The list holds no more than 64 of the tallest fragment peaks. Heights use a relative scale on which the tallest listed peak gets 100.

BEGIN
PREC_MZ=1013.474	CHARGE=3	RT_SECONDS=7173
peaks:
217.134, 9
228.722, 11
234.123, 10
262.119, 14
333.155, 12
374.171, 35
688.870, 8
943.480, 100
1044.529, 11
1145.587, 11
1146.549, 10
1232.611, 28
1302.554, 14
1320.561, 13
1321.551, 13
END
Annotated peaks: 943.480 y8; 1044.529 y9; 1145.587 y10; 1232.611 y11; 262.119 b2; 333.155 b3; 1320.561 b13; 374.171 y3-NH3; 1302.554 b13-H2O; 234.123 a2
Rank 1: NFAFGNADHSTASPFEISTTPIEVNESR
Assignment confidence: strong
Mods: none
Molecular formula: C132H196N36O47
Calculated monoisotopic mass: 3037.4054 Da
Share of listed intensity explained: 83%
Bonds covered: 7 of 27
Organism: Caenorhabditis elegans

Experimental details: Sample from Caenorhabditis elegans. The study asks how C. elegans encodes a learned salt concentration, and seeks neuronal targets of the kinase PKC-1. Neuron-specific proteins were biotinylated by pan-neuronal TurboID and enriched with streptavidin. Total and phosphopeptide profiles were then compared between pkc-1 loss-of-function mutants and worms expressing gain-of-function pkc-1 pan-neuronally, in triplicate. Recorded for this sample: material: whole animals, neuronal proteins labelled by TurboID; genotype: pkc-1(nj3) loss of function; pan-neuronal TurboID; time: young adult; extract: streptavidin-enriched proteins, total peptides. The digesting enzyme was trypsin. Acquisition details: instrument Q Exactive HF, fragmentation HCD.